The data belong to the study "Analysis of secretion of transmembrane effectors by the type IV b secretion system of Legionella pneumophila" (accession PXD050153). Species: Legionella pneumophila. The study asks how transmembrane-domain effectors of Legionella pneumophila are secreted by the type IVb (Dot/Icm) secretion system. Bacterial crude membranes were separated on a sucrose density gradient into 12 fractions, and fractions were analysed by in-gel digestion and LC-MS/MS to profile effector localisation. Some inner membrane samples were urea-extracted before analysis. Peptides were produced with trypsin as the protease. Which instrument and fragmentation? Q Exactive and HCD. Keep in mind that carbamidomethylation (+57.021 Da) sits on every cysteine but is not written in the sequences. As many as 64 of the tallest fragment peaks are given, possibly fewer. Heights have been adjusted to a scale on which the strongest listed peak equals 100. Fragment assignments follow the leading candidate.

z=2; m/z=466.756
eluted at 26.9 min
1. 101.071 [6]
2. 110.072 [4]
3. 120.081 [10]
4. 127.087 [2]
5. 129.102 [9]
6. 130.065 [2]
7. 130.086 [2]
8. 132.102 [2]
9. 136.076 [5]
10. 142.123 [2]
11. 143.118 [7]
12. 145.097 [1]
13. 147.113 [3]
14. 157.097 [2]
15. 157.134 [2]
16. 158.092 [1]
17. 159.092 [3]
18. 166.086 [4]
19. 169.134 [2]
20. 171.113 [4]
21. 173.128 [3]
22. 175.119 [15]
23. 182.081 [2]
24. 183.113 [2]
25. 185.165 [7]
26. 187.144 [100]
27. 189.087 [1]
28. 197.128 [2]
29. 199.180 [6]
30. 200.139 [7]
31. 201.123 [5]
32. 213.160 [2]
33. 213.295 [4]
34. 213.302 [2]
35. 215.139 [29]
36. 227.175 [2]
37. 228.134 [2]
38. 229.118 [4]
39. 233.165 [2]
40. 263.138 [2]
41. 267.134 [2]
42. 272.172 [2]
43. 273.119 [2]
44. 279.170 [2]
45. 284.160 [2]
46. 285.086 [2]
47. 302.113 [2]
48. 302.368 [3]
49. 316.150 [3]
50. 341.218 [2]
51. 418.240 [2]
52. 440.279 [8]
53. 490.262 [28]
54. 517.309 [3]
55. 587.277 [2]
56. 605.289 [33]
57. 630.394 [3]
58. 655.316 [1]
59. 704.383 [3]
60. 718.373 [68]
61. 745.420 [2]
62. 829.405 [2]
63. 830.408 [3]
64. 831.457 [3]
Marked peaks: [(175.119, "y1"), (490.262, "y4"), (605.289, "y5"), (718.373, "y6"), (831.457, "y7"), (215.139, "b2"), (158.092, "y1-NH3"), (273.119, "y2-NH3"), (587.277, "y5-H2O"), (197.128, "b2-H2O"), (187.144, "a2"), (173.128, "int. SI-CO"), (183.113, "int. SI-H2O"), (199.180, "int. LL-CO"), (201.123, "int. SI"), (227.175, "int. LL"), (229.118, "int. LD"), (316.150, "int. LDS")]
Candidates, best first: {"TLLDSIDR": 0.99}
Modifications: none | Elemental formula: C39H69N11O15 | Theoretical neutral mass: 931.4975 Da | Bonds covered: 5 of 7